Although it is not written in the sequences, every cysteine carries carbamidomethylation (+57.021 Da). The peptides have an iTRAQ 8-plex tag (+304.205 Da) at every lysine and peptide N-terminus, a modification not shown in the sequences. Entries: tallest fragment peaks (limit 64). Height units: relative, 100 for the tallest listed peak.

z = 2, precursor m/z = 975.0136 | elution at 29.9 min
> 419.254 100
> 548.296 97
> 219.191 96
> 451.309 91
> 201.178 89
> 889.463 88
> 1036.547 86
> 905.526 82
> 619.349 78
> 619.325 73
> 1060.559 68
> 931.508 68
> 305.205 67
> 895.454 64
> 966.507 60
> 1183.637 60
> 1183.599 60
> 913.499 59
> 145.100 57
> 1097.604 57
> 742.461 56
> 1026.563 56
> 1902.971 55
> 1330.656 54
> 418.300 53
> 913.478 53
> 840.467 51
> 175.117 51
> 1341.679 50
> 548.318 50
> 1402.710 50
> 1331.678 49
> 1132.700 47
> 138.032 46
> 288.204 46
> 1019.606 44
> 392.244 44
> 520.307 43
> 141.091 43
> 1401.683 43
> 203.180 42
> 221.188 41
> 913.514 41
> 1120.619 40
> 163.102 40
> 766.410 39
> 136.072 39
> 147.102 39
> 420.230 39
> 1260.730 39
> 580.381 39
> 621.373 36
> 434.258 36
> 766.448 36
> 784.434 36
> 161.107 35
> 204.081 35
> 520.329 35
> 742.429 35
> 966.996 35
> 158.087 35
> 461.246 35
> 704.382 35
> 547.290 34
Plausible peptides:
* NEAFFFANTAAQASR	almost certain
Theoretical neutral mass: 1947.9746 Da
Mass error: +19.5 ppm
Matched intensity: 27%
Backbone bonds with an ion: 9 of 14
From protein: 5-methyltetrahydropteroyltriglutamate--homocysteine S-methyltransferase (Ahy_B06g084100, A0A444YR86)
Species: Arachis hypogaea
Fragment annotation:
  175.117 y1
  419.254 b1
  461.246 y4
  520.307 a2
  548.296 b2
  619.325 b3
  704.382 y7
  766.410 b4
  889.463 y9
  895.454 b5-H2O
  913.478 b5
  1060.559 b6
  1183.599 y11
  1330.656 y12
  1401.683 y13

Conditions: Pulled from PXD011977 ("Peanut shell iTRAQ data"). The sample originates from Arachis hypogaea. Conditions of this sample: run type: fraction series; material: shell; extract: high-pH reversed-phase peptide fraction; itraq channels: mixed treatment conditions. The protease here was trypsin. The instrument in this experiment was TripleTOF 5600.